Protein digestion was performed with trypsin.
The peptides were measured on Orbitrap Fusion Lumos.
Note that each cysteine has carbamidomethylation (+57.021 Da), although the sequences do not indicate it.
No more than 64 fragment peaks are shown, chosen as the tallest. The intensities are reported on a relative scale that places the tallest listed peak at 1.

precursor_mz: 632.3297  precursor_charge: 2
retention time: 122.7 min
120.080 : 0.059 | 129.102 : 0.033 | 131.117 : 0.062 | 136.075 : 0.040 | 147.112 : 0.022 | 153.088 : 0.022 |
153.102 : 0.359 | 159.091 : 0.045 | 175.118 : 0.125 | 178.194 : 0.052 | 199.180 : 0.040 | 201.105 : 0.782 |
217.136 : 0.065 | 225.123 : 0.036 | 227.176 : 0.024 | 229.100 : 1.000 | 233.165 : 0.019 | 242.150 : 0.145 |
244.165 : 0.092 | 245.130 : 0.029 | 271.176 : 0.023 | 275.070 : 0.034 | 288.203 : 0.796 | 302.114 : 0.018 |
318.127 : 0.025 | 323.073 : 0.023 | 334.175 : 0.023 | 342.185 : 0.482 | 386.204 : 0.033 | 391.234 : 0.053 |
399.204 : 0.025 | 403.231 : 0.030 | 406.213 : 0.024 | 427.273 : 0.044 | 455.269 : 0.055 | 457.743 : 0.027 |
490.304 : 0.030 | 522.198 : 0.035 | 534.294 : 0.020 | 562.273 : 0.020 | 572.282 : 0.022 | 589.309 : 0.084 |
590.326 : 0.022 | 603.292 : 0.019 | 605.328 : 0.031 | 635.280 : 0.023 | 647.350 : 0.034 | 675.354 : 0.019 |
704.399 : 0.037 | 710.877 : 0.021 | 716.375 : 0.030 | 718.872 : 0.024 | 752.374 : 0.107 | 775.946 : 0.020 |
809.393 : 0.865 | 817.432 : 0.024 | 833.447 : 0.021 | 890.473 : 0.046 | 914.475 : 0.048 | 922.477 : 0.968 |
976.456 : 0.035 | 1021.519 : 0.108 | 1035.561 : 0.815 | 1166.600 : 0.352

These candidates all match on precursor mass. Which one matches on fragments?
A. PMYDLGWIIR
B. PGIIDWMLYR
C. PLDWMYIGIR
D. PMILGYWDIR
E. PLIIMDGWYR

PMILGYWDIR (D). Counting the matched b and y ions gives 6 for A, 2 for B, 4 for C, 14 for D and 2 for E.

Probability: 0.99
Peak identities:
mz,ion
175.118,y1
288.203,y2
403.231,y3
589.309,y4
752.374,y5
809.393,y6
922.477,y7
1035.561,y8
1166.600,y9
229.100,b2
342.185,b3
455.269,b4
675.354,b6
976.456,b8
271.176,y2-17
386.204,y3-17
572.282,y4-17
201.105,a2
427.273,a4
199.180,IL-28 internal
217.136,MI-28 internal
227.176,IL internal
245.130,MI internal
302.114,WD internal
334.175,LGY internal
522.198,GYWD internal
136.075,imm Y
159.091,imm W